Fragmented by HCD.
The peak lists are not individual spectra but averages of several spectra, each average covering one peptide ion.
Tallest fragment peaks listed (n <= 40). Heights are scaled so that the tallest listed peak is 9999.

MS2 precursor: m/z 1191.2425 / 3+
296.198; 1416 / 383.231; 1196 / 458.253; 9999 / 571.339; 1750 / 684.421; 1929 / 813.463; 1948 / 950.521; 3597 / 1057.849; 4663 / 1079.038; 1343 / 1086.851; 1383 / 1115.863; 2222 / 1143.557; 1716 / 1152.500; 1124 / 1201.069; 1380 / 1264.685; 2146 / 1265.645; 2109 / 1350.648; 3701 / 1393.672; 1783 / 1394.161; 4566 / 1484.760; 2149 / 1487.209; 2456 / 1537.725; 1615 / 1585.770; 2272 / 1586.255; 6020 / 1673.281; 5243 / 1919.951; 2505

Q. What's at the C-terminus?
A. It is arginine (R).

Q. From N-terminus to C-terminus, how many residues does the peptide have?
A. Its length is 31 residues.

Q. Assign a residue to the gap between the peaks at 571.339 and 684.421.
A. The difference is 113.082, which corresponds to leucine or isoleucine (L/I), residue mass 113.084.

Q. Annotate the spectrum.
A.
ion	m/z
b3-H2O	296.198
b4-H2O	383.231
y3	458.253
y4	571.339
y5	684.421
y6	813.463
y7	950.521
y18++	1079.038
y28+++	1086.851
y29+++	1115.863
y19++	1143.557
y20++	1201.069
y10	1264.685
y23++	1350.648
y24++	1394.161
y12	1484.760
y25++	1487.209
y26++	1537.725
y27++	1586.255
y29++	1673.281

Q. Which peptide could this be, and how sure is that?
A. IISSPTWSGLEDEHVSYN(+0.98)AGYTNVHELIPWR
Probability: 95%